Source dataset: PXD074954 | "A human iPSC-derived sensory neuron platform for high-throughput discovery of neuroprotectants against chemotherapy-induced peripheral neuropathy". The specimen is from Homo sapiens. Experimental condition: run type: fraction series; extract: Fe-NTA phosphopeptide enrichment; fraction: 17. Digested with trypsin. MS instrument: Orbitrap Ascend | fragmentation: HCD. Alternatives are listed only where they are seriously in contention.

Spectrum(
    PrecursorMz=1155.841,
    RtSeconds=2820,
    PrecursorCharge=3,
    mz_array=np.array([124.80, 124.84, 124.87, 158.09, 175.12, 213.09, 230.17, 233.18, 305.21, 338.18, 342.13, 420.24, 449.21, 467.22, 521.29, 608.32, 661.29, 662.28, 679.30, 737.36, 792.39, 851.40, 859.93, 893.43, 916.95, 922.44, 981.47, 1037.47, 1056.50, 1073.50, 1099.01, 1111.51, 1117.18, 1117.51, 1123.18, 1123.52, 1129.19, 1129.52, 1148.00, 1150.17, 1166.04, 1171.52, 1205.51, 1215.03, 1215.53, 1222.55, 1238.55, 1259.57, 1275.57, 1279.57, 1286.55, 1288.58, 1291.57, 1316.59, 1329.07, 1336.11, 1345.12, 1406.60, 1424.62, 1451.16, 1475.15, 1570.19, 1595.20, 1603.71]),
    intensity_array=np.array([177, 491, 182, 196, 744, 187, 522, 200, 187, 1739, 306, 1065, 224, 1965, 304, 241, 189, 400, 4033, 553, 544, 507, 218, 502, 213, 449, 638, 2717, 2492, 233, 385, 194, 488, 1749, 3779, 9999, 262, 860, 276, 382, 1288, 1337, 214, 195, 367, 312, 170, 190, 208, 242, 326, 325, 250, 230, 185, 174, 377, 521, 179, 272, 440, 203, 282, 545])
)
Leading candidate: [+304.2071]-DTSENADGQS[+79.9663]DENK[+304.2071]DDYTIPDEYR
Confidence in the match: firm, 99%
Elemental formula: C128[13C]14H216N33[15N]4O61P; Calculated monoisotopic mass: 3464.5026 Da; Cleavages seen: 20 of 23; Observed mass: 3464.501 Da
Fragment matches:
  158.09 y1-NH3
  175.12 y1
  213.09 int. PD
  305.21 intact tag
  338.18 y2
  342.13 int. PDE
  420.24 b1
  449.21 y3-H2O
  467.22 y3
  521.29 b2
  608.32 b3
  661.29 y5-H2O
  662.28 y5-NH3
  679.30 y5
  737.36 b4
  792.39 y6
  851.40 b5
  859.93 y11²⁺
  893.43 y7
  916.95 y12²⁺
  922.44 b6
  981.47 y13²⁺
  1037.47 b7
  1056.50 y8
  1073.50 y15-H3PO4²⁺
  1099.01 b15-H3PO4²⁺
  1123.18 parent-H3PO4³⁺
  1123.52 parent-H3PO4³⁺ iso1
  1148.00 b15²⁺
  1150.17 parent-NH3³⁺
  1166.04 y17-H3PO4²⁺
  1171.52 y9
  1205.51 b16²⁺
  1215.03 y17²⁺
  1215.53 y17²⁺ iso1
  1222.55 b9
  1286.55 y10
  1288.58 b18-H3PO4²⁺
  1291.57 b10-H3PO4
  1345.12 b19-H3PO4²⁺
  1406.60 b11-H3PO4
  1451.16 b21-H3PO4²⁺